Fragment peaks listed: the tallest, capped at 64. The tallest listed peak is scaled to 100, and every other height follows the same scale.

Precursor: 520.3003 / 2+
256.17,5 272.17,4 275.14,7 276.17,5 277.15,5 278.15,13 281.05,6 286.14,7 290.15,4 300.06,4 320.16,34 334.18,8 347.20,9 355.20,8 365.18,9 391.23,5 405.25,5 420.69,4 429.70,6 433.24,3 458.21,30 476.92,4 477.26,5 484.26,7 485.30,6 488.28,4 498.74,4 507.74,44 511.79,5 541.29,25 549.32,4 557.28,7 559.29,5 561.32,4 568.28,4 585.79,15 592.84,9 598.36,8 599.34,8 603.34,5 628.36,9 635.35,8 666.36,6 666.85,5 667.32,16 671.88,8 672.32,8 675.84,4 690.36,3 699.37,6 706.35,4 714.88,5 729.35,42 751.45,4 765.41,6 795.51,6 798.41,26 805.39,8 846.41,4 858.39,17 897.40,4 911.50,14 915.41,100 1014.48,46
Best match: KLYFEAIR - 90%
Modified residues: none | Monoisotopic mass: 1038.5862 Da | Precursor mass error: -0.2 ppm | Backbone bonds with an ion: 5 of 7 | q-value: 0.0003 | Stretches of unproven order: E5-I7
Ion assignments: y4 (488.28); y5 (635.35); y6 (798.41); y7 (911.50); b3 (405.25); b7^2+ (433.24); precursor-17^2+ (511.79)
Probable co-eluting peptide: ILYGVVGEGMGHATR, charge 3, m/z 520.61; its peaks: y2 (276.17); y3 (347.20); y4 (484.26); y5 (541.29); y6 (672.32); y7 (729.35); y8 (858.39); y9 (915.41); y10 (1014.48)

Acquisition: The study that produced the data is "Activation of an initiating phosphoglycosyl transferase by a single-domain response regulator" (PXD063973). Sample origin: Myxococcus xanthus DK 1622. Sample details: strain: DK1622 background; material: cells. Cleaved with trypsin. How were the spectra acquired? On Orbitrap Exploris 480, using HCD.